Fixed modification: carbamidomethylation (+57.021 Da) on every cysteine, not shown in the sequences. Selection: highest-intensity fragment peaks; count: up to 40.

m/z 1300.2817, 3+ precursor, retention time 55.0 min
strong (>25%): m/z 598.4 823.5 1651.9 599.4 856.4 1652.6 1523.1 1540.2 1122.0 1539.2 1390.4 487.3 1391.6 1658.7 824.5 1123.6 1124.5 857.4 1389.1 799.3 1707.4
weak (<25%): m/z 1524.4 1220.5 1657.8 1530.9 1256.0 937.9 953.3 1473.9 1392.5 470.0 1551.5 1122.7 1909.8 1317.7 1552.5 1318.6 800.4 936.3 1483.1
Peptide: unknown
Precursor neutral mass: 3897.823 Da

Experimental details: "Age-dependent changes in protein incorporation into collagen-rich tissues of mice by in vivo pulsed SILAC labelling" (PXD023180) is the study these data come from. Biological source: Mus musculus. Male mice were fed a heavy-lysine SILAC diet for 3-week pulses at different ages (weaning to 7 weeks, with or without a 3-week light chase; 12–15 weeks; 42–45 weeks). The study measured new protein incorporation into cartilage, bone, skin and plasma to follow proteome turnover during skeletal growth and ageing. Sample details: treatment: pulsed SILAC heavy lysine diet. Cleavage enzyme: trypsin. Fragmented by CID. Expect fragment mass errors of up to 0.5 m/z.